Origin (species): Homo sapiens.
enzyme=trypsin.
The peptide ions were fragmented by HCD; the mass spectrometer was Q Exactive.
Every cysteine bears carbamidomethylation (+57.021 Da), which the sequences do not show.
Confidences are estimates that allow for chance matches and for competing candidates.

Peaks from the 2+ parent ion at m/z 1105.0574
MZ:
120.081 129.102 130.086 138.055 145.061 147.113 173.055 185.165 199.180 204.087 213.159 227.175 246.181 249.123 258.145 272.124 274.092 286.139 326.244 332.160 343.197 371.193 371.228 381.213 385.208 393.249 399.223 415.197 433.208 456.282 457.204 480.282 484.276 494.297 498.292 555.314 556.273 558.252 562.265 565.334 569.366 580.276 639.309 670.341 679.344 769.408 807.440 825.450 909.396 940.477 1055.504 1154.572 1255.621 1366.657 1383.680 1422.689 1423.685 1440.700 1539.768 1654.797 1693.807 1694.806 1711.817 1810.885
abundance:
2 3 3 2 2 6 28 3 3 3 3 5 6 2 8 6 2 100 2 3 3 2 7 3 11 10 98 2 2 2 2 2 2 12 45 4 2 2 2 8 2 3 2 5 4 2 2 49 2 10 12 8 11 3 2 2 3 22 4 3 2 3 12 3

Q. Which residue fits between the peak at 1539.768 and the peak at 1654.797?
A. The distance between the peaks is 115.029, which fits the residue mass of aspartate (D), 115.027.

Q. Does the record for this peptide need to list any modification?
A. Yes; carbamylation on the N-terminus.

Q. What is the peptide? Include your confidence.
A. [Carbamyl]-EILVGDVGQTVDDPYATFVK
Match confidence: 0.90
Lower-ranked matches: -

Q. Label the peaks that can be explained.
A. 120.08 F immonium | 129.10 y1-H2O | 130.09 y1-NH3 | 145.06 a1 | 147.11 y1 | 173.06 b1 | 185.17 internal LV-CO | 199.18 internal IL-CO | 213.16 internal LV | 227.18 internal IL | 246.18 y2 | 249.12 internal TF | 258.15 a2 | 272.12 internal VGD | 286.14 b2 | 326.24 internal ILV | 332.16 internal PYA | 371.19 internal VGDV | 371.23 a3 | 381.21 b3-H2O | 385.21 internal LVGD | 393.25 y3 | 399.22 b3 | 433.21 internal PYAT | 480.28 b4-H2O | 494.30 y4 | 498.29 b4 | 555.31 b5 | 565.33 y5 | 580.28 internal PYATF | 670.34 b6 | 679.34 internal PYATFV | 769.41 b7 | 807.44 y7-H2O | 825.45 y7 | 940.48 y8 | 1055.50 y9 | 1154.57 y10 | 1255.62 y11 | 1366.66 b13-H2O | 1383.68 y12 | 1422.69 y13-H2O | 1423.69 y13-NH3 | 1440.70 y13 | 1539.77 y14 | 1654.80 y15 | 1693.81 y16-H2O | 1694.81 y16-H2O M+1 | 1711.82 y16 | 1810.89 y17

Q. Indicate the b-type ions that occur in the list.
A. b1, b2, b3, b4, b5, b6 and b7.

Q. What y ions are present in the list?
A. y1, y2, y3, y4, y5, y7, y8, y9, y10, y11, y12, y13, y14, y15, y16 and y17.

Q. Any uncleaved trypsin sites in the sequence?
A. None were missed.